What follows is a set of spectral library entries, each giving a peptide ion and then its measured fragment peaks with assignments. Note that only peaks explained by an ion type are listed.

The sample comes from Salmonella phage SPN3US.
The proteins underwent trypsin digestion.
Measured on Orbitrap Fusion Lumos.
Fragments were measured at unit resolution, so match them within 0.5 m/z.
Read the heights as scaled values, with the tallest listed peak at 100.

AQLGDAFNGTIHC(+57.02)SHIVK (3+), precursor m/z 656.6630
110.13/16.87 <Imm-H>,
120.14/27.26 <Imm-F>,
129.23/18.54 <y1-H2O>,
147.26/14.13 <y1>,
183.18/100.00 <b2-NH3>,
200.19/59.65 <b2>,
246.25/14.41 <y2>,
285.19/21.09 <a3>,
342.28/9.30 <y3-NH3 or a4>,
576.39/9.72 <y10^2>,
633.40/19.46 <y11^2 or y17^3>,
742.32/8.51 <y13^2>,
743.39/13.39 <y6>,
828.40/13.31 <y15^2>,
880.44/14.65 <y7>,
884.94/20.27 <y16^2>
Probability: 99%

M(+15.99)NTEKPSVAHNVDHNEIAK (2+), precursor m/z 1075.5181
129.08/58.57 <y1-H2O>,
244.20/20.39 <b2-H2O>,
262.21/43.97 <b2>,
363.22/48.13 <b3>,
460.34/21.33 <y4>,
492.17/42.70 <b4>,
557.37/29.84 <y5-NH3>,
620.44/100.00 <b5>,
711.49/57.72 <y6>,
712.35/18.19 <y6+i>,
766.21/19.99 <y14^2>,
829.97/31.45 <y15^2>,
925.62/19.27 <y8>,
1039.61/36.23 <y9>,
1040.50/24.17 <y9+i>,
1066.88/19.43 <precursor-H2O^2>
Probability: 99%

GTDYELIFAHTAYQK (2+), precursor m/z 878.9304
110.15/4.24 <Imm-H>,
129.19/3.87 <y1-H2O>,
136.25/5.53 <Imm-Y>,
147.21/3.85 <y1>,
159.18/3.52 <b2>,
256.16/5.44 <b3-H2O>,
274.26/100.00 <b3>,
275.17/5.79 <y2>,
509.33/3.89 <y4>,
566.30/2.70 <b5>,
610.33/4.17 <y5>,
679.37/2.98 <b6>,
747.49/4.52 <y6>,
818.46/4.90 <y7>,
869.85/24.15 <precursor-H2O^2>,
965.56/8.75 <y8>,
1078.60/5.05 <y9>,
1191.72/2.75 <y10>,
1482.73/11.27 <b13>
Probability: 99%

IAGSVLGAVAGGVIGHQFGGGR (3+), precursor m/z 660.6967
120.11/98.78 <Imm-F>,
157.19/40.80 <a2>,
175.16/26.78 <y1>,
185.27/55.22 <b2>,
242.20/32.06 <b3>,
272.26/28.27 <y3-NH3>,
311.23/37.96 <b4-H2O or y6^2>,
329.28/33.35 <b4>,
346.28/16.22 <y4>,
400.29/25.44 <a5>,
410.30/34.25 <b5-H2O>,
428.33/23.22 <b5>,
464.67/14.86 <y9^2>,
493.32/18.26 <y5>,
513.35/28.78 <a6>,
571.43/35.62 <y12^2>,
606.97/59.28 <y13^2>,
621.33/18.71 <y6>,
654.80/19.18 <precursor-H2O^3>,
656.41/40.26 <y14^2>,
692.24/97.41 <y15^2>,
720.53/100.00 <y16^2>,
758.43/17.60 <y7>,
777.01/77.44 <y17^2>,
815.42/62.60 <y8>,
826.49/32.42 <y18^2>,
898.58/26.98 <y20^2>,
928.46/47.61 <y9>,
933.97/20.70 <y21^2>,
1084.53/14.38 <y11>,
1141.57/40.60 <y12>,
1212.61/34.91 <y13>
Probability: 99%